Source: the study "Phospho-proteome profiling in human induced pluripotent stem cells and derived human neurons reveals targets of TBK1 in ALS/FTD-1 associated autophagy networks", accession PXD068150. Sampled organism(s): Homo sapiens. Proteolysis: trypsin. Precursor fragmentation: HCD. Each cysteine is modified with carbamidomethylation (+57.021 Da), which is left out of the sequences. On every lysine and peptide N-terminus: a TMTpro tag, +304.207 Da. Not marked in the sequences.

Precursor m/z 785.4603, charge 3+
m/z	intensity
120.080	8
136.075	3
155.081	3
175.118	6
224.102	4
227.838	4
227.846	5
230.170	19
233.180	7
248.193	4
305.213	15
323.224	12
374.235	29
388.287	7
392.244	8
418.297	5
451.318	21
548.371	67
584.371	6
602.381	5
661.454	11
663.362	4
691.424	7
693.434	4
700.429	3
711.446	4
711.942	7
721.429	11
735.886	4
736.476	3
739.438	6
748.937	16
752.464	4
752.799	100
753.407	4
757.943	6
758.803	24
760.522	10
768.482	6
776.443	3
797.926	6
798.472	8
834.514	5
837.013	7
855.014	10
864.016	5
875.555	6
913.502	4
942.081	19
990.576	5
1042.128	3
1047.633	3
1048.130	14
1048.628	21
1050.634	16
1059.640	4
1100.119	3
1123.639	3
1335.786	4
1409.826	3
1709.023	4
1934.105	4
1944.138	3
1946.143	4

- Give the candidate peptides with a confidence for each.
  S(+79.97)PLHIKDDVLPK - 99%

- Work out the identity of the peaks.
  precursor-H3PO4(3+) = 752.799 | y2 = 548.371 | y1 = 451.318 | y11(2+) = 942.081 | b8-H3PO4(2+) = 748.937 | whole tag = 305.213 | b4-H3PO4 = 721.429 | y3 = 661.454 | y4 = 760.522 | b10-H3PO4(2+) = 855.014 | b9-H3PO4(2+) = 798.472 | y9(2+) = 837.013 | y7(2+) = 711.942 | b7-H3PO4(2+) = 691.424 | b8(2+) = 797.926 | b3-H3PO4 = 584.371 | y8(2+) = 768.482 | y5 = 875.555 | b5-H3PO4 = 834.514 | y6 = 990.576 | int(KDD) = 663.362 | b10-H3PO4 = 1709.023 | int(IKDD) = 776.443